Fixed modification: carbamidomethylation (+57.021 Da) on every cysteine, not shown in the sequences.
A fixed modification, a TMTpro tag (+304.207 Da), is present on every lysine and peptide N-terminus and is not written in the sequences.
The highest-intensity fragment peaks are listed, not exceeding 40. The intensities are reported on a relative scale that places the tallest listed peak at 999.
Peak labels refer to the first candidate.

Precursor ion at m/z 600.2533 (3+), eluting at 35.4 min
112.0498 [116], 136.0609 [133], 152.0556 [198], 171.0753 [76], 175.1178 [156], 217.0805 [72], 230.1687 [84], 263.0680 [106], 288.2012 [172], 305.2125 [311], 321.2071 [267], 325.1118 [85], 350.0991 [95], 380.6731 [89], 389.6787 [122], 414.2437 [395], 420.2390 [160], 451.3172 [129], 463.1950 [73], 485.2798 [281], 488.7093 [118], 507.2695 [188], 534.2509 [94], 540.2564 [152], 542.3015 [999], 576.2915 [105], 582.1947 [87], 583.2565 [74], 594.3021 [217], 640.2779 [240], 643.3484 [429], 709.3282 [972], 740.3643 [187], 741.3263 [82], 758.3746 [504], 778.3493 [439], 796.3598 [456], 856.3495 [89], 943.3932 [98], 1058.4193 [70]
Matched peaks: 175.1178 y1, 217.0805 DT internal, 263.0680 M(ox)D internal, 288.2012 y2, 305.2125 cleaved tag, 350.0991 DSM(ox) internal, 414.2437 y4-H3PO4, 420.2390 b1, 485.2798 y5-H3PO4, 507.2695 b2, 542.3015 y6-H3PO4, 576.2915 b3-H2O, 583.2565 y5, 594.3021 b3, 640.2779 y6, 643.3484 y7-H3PO4, 709.3282 b4, 741.3263 y7, 758.3746 y8-H3PO4, 778.3493 b5-H2O, 796.3598 b5, 856.3495 y8, 943.3932 b6, 1058.4193 b7
First choice: DSSDSM(ox)DTGAGS(ph)IR
Confidence: almost certain
Modifications: oxidation on M6 and phosphorylation on S12
Molecular formula: C60[13C]7H113N18[15N]2O33PS
Precursor error: -1.8 ppm
Share of listed intensity explained: 77%
Bonds covered: 11 of 13
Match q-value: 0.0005
Termini: one end was not made by the enzyme
Stretches of unproven order: A10-S12

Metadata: The sample: fraction: 1. Protease used: trypsin. MS2 fragmentation method: HCD.